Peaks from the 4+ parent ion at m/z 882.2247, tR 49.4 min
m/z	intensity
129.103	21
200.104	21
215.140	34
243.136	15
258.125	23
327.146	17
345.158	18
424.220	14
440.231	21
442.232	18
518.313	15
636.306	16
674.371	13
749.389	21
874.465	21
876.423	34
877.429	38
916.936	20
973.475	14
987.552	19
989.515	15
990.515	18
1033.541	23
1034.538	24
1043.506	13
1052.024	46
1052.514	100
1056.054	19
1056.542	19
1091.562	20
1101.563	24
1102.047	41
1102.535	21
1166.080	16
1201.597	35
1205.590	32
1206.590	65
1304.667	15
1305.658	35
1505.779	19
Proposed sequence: NSKDFIVSIEDHSIIGGLGGAISEVIAEDGLNKK
Estimated confidence: tentative, 50%
Could also be: NSKDFIVSIEDHSIVAGLGGAISEVIAEDGLNKK (speculative, 5%)
More than one sequence is compatible with the scan.
Explained peaks (first sequence): 674.371 [y6]; 874.465 [y8]; 987.552 [y9]; 1056.054 [b21^2]; 129.103 [y1-18]

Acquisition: The study's record names Nitratidesulfovibrio vulgaris str. Hildenborough and Methanococcus maripaludis S2. The sample: material: whole cells; medium: CCMA medium, anaerobic, 37 °C; time: stationary phase. Digest: trypsin. How were the spectra acquired? On Orbitrap Exploris 480, using HCD.